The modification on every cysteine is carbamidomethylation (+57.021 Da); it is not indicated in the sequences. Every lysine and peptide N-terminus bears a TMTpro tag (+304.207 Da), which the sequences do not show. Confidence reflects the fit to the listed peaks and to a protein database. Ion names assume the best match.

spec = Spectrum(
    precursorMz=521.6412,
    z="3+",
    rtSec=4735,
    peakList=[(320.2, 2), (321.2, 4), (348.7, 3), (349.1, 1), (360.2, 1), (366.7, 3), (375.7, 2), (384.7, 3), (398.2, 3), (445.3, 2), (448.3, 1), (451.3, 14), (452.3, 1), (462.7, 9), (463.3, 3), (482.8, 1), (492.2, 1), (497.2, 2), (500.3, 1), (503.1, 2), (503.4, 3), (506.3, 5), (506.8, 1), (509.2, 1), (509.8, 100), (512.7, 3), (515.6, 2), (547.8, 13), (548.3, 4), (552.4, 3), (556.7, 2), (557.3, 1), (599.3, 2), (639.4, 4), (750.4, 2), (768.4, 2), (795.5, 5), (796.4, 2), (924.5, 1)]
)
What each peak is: 451.3 (y1 +K), 552.4 (y2 +T), 639.4 (y3 +S), 384.7 (y4++ +E), 599.3 (b2 +FF), 795.5 (b4 +PV), 398.2 (b4++), 924.5 (b5 +E), 462.7 (b5++), 506.3 (b6++ +S), 796.4 (b4 iso1)
Proposed sequence: FFPVESTK [0.99]
Molecular formula: C62[13C]14H117N11[15N]4O19 | Theoretical neutral mass: 1561.9001 Da | Error: +1.1 ppm | Backbone bonds with an ion: 5 of 7 | Source protein: Uncharacterized protein (KY5_7602, A0A291QLC5) | Location: 23-30 | Neutral mass: 1561.902 Da

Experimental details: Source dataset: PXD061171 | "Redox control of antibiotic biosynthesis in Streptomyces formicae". Organism of origin: Streptomyces formicae. The sample: material: whole-cell biomass; medium: SFM agar; time: 5 days growth. The digesting enzyme was trypsin. MS2 spectra: CID, acquired on Orbitrap Eclipse. Fragment masses are of low resolution, good to about 0.5 m/z.